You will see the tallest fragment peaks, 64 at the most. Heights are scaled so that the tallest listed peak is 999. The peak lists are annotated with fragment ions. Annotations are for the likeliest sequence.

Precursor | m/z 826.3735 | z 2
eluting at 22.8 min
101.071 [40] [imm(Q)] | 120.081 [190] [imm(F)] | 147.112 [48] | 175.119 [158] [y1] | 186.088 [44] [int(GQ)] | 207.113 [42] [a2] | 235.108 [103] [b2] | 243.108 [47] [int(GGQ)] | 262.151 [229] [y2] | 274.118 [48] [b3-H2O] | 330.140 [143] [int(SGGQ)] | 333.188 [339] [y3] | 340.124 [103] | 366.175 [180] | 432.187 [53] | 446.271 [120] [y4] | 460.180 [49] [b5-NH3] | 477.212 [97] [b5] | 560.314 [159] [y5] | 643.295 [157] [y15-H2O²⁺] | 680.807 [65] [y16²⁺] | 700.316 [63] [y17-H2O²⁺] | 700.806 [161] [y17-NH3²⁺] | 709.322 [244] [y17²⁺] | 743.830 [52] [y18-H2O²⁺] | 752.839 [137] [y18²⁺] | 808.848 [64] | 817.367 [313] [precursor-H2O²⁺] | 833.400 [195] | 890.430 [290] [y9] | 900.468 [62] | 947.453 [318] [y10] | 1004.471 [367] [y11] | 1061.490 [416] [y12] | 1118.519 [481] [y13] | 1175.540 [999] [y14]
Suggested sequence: FSGGQGGGGGGGSENLASR (high)
Mods: none | Formula: C65H102N24O27 | Calculated mass: 1650.7346 Da | Mass error: -1.3 ppm | Bond coverage: 14 of 18 | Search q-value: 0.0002 | From protein: KH domain containing protein (BN1205_079640, A0A0F7UTT2)

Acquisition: Sample origin: Toxoplasma gondii RH. Conditions of this sample: strain: RH Δku80 TATi; material: tachyzoites; treatment: biotin; dose: 150 µM; time: 24 h; medium: ED1 medium in human foreskin fibroblasts; extract: streptavidin pulldown. The proteins had been digested by trypsin. MS used: Q Exactive.